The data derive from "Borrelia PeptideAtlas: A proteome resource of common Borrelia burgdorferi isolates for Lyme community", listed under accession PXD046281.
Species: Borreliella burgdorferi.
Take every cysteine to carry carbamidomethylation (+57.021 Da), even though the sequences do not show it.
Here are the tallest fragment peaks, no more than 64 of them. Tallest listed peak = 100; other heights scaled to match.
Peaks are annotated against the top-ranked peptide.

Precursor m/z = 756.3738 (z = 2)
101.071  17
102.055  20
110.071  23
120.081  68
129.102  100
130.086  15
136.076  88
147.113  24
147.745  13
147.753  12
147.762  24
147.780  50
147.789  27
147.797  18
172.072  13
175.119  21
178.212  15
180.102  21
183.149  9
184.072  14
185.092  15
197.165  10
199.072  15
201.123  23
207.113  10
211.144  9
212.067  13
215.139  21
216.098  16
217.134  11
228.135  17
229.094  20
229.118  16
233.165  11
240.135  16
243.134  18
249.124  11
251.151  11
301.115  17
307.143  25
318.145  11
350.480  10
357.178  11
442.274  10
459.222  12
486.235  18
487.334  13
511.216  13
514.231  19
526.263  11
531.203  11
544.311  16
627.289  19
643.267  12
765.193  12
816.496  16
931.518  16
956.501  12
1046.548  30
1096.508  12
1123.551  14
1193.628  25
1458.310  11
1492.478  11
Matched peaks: 175.119 is y1 +R, 487.334 is y4 +IAK, 816.496 is y7 +SLE, 931.518 is y8 +D, 1046.548 is y9 +D, 1193.628 is y10 +F, 301.115 is b2-H2O, 102.055 is immonium E, 120.081 is immonium F
What it could be:
#1 (+42.01)-EFFDDSLEIAKR, 0.99
Modifications: acetylation on the N-terminus | Calculated mass: 1510.7304 Da | Share of listed intensity explained: 18% | Neutral mass: 1510.733 Da | Stretches of unproven order: E1-F2, S6-E8, I9-K11